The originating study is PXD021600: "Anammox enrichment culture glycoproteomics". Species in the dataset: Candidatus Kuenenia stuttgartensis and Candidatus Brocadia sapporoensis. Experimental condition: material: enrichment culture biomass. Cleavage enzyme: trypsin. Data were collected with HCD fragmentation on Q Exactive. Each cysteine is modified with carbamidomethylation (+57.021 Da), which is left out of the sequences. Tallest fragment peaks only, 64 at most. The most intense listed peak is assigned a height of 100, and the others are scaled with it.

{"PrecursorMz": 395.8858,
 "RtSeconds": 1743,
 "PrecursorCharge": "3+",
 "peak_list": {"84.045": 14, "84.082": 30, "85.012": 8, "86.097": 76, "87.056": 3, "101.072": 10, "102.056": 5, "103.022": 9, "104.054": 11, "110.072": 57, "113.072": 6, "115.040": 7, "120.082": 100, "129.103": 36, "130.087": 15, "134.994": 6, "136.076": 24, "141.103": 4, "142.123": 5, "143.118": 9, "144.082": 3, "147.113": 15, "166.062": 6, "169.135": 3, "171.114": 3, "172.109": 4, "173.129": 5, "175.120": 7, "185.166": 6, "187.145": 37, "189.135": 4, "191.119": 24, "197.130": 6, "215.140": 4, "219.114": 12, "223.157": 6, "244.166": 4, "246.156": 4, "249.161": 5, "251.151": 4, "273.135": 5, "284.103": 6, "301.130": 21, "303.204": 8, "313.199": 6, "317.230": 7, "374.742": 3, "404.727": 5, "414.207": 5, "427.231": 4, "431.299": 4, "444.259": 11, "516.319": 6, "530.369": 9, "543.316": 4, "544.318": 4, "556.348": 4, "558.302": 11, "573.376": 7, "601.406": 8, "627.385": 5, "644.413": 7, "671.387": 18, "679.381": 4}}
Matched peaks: 189.135 (y1), 246.156 (y2), 444.259 (y4), 558.302 (y5), 671.387 (y6), 404.727 (y7++), 215.140 (b2), 172.109 (y1-NH3), 427.231 (y4-NH3), 197.130 (b2-H2O), 187.145 (a2), 86.097 (Imm-L/I), 87.056 (Imm-N), 110.072 (Imm-H), 136.076 (Imm-Y)
Proposed sequence: TIYHINPTGR(me)
Estimated probability: 0.75